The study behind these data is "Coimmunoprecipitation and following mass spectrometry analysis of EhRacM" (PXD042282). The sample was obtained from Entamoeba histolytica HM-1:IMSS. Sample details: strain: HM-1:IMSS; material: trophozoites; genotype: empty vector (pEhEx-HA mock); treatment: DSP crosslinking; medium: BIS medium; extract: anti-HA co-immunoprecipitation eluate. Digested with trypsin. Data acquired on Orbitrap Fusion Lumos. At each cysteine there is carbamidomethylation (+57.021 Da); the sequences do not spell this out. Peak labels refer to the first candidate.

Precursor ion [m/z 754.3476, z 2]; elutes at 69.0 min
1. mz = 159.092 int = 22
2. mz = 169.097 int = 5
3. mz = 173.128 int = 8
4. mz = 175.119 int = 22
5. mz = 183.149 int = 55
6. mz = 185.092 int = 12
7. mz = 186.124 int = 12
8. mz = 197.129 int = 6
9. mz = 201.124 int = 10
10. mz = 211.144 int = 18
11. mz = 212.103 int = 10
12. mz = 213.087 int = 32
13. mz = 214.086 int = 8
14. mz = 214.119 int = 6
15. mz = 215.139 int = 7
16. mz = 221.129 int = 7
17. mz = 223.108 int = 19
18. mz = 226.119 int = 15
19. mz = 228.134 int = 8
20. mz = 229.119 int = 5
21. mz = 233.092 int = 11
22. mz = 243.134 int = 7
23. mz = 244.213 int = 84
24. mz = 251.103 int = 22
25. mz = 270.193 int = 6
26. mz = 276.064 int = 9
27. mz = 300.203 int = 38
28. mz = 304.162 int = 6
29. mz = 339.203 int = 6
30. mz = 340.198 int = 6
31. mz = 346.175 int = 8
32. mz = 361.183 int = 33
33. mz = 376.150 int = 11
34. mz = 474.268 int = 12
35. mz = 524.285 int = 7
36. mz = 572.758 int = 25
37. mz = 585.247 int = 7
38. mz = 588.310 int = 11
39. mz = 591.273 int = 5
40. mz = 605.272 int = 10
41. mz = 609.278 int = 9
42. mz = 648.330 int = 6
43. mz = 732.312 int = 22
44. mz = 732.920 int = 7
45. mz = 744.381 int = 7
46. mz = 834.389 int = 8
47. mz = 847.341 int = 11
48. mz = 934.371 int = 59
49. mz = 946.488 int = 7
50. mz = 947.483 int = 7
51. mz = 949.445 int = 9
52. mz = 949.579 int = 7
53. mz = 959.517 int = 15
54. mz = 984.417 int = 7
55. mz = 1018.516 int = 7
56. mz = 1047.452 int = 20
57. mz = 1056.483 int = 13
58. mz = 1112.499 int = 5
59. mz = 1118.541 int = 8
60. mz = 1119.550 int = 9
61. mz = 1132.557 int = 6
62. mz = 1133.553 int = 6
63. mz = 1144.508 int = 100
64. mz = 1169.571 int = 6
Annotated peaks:
| m/z | ion |
|---|---|
| 175.119 | y1 |
| 223.108 | a2 |
| 233.092 | b2-H2O |
| 251.103 | b2 |
| 346.175 | b3-H2O |
| 572.758 | y9++ |
| 585.247 | y4 |
| 732.312 | y5 |
| 847.341 | y6 |
| 934.371 | y7 |
| 1047.452 | y8 |
| 1144.508 | y9 |
What it could be:
1. YSIPISDFSCYR [99%]
Formula: C68H98N16O21S | Calculated monoisotopic mass: 1506.6813 Da | Precursor error: -0.4 ppm | Matched intensity: 33% | Backbone bonds with an ion: 8 of 11 | Protein: Cell surface protease gp63, putative (EHI_200230, C4M7M4) | Protein's organism: Entamoeba histolytica | Observed mass: 1506.681 Da